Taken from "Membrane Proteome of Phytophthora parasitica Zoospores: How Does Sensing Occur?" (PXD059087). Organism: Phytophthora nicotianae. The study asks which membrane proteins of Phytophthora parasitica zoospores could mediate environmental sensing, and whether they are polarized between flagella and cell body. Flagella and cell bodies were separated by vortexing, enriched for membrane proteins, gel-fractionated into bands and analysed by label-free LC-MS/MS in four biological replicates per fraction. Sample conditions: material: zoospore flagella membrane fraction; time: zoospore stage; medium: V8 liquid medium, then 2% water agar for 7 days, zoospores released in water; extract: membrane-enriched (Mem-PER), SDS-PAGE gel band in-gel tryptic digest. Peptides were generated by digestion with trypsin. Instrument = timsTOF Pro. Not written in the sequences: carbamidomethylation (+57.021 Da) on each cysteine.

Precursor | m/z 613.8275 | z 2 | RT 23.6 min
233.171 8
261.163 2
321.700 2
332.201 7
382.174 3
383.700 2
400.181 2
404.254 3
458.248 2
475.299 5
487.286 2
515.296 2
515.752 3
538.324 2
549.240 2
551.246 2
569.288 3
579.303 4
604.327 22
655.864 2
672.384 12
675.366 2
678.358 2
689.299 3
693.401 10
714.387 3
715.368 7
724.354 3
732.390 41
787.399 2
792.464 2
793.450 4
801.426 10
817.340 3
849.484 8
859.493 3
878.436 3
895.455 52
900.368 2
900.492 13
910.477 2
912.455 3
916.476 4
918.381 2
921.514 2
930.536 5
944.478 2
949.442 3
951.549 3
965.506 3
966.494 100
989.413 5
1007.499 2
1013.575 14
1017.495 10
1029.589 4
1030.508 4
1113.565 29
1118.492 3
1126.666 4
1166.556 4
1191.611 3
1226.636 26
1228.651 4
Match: LFAYQEAGSLK [near certain, 99%]
Modifications: none; Chemical formula: C57H87N13O17; Theoretical neutral mass: 1225.6343 Da; Mass error: +5.0 ppm; Share of listed intensity explained: 55%; Neutral mass: 1225.640 Da; Order taken from the database: G8-K11
Ion assignments:
  261.163 b2
  332.201 b3
  404.254 y4
  475.299 y5
  604.327 y6
  714.387 y7-18
  715.368 y7-17
  732.390 y7
  878.436 y8-17
  895.455 y8
  949.442 b9-18
  966.494 y9
  1113.565 y10